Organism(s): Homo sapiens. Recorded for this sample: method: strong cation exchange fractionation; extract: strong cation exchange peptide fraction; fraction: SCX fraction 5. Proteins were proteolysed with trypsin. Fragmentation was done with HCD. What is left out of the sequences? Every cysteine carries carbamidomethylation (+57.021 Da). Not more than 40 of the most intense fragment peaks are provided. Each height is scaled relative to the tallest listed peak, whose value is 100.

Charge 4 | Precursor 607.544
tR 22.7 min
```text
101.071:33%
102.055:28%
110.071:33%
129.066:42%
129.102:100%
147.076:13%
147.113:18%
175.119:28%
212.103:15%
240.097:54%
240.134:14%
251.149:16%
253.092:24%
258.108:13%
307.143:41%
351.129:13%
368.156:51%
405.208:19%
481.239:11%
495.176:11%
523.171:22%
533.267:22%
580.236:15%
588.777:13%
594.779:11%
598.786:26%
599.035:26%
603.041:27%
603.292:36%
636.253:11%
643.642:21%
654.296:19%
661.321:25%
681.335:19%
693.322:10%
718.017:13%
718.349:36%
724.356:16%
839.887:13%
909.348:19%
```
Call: EQQLLHDKQMEEEKQQTER - 99%
Elemental formula: C99H163N31O38S | Calculated monoisotopic mass: 2426.1496 Da | Intensity explained: 52% | Source protein: Arginine/serine-rich protein PNISR (PNISR, Q8TF01) | Order taken from the database: E1-Q2, L5-H6, D7-Q9, E11-K14, T17-E18
Peak annotations: b2-H2O (240.097); b3-H2O (368.156); parent-NH3^4 (603.292); imm. H (110.071); imm. Q (101.071); a1 (102.055); y1 (175.119); parent-H2O^4 (603.041); y5 (661.321); int(HD) (253.092); y4 (533.267); y15^3 (643.642); y10^2 (654.296); y3 (405.208); y16^3 (681.335); int(LH) (251.149); b2 (258.108); y9^2 (588.777); y13^2 (839.887); b4-H2O (481.239)